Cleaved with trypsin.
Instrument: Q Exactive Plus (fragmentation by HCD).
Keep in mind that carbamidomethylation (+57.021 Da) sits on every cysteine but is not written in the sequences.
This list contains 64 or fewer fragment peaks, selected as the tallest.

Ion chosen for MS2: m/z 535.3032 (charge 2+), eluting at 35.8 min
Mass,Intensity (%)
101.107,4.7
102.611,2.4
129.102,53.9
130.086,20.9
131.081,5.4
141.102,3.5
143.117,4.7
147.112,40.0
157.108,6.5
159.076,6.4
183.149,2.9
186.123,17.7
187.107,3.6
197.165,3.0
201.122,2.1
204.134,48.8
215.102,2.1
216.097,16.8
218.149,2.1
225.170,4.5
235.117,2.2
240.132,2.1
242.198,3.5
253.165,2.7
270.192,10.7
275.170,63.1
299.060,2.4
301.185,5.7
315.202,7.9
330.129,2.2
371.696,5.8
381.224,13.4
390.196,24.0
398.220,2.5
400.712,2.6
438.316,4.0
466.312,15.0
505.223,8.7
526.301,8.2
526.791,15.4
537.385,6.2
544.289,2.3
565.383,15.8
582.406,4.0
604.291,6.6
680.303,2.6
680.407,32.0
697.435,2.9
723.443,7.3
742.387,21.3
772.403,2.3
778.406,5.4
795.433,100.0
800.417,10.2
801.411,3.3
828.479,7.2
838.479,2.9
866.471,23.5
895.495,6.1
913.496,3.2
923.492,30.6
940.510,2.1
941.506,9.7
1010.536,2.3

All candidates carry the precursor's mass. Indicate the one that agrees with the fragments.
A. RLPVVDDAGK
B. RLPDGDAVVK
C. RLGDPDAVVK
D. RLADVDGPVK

(A)

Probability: 0.99
Peak identities:
ion	m/z
y1	147.112
y2	204.134
y3	275.170
y4	390.196
y5	505.223
y6	604.291
y8	800.417
y8^2+	400.712
y9	913.496
b2	270.192
b4	466.312
b5	565.383
b6	680.407
b7	795.433
b7^2+	398.220
b8	866.471
b9	923.492
y1-H2O	129.102
y1-NH3	130.086
y2-H2O	186.123
y2-NH3	187.107
b2-NH3	253.165
b7-NH3	778.406
a2	242.198
a4	438.316
a5	537.385
a8	838.479
a9	895.495
precursor-H2O^2+	526.301
precursor-NH3^2+	526.791
internal-VD	215.102
internal-VDD	330.129
imm(K)	101.107
Looks chimeric with: SAGLPTYPHK [z=2] - b2 159.076, b3 216.097, y3 381.224, y4 544.289, y6 742.387